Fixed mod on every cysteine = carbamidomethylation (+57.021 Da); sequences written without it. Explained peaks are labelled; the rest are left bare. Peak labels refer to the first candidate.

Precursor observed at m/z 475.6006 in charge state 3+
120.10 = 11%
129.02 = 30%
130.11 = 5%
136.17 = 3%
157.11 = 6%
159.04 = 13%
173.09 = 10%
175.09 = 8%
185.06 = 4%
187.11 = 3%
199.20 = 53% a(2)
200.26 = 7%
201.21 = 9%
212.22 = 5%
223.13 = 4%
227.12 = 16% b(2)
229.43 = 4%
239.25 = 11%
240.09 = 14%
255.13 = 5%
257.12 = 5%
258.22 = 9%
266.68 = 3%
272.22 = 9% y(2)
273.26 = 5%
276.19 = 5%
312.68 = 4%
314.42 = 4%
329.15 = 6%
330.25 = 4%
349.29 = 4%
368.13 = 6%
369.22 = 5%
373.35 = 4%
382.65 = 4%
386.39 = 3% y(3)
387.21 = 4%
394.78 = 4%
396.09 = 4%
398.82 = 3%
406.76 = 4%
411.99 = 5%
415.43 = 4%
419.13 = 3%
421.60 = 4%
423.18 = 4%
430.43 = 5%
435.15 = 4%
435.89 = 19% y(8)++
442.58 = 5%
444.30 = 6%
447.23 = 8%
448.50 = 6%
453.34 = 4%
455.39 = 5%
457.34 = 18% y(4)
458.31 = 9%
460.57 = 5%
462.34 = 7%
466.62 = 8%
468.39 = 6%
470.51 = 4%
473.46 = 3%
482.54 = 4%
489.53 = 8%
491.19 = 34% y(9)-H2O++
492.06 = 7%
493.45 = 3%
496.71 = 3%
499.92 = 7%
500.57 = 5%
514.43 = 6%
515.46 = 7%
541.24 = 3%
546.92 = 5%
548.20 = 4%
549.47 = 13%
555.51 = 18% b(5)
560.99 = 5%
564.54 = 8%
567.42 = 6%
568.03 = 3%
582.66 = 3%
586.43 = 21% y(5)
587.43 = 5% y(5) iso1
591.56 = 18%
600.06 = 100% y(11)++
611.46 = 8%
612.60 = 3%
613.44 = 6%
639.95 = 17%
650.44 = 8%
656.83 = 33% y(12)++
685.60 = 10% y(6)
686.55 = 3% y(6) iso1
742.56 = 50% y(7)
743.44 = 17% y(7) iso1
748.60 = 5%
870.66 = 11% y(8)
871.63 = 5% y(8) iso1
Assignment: LLAEQKGVEANPR
Confidence: confident, 99%
Alternatives: -
Precursor mass error: +1.2 ppm
Cleavages seen: 9 of 12
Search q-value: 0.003
Protein: Mandelate racemase/muconate lactonizing enzyme family protein (KEC54_02230, A0AAX3WGL4)
Neutral mass: 1423.780 Da

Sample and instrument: Source organism: Methylorubrum extorquens PA1. Recorded for this sample: strain: PA1; material: bacterial cells. Protease: trypsin. Fragmentation was carried out by HCD, with Orbitrap Fusion as the instrument. Fragments were measured at unit resolution, so match them within 0.5 m/z.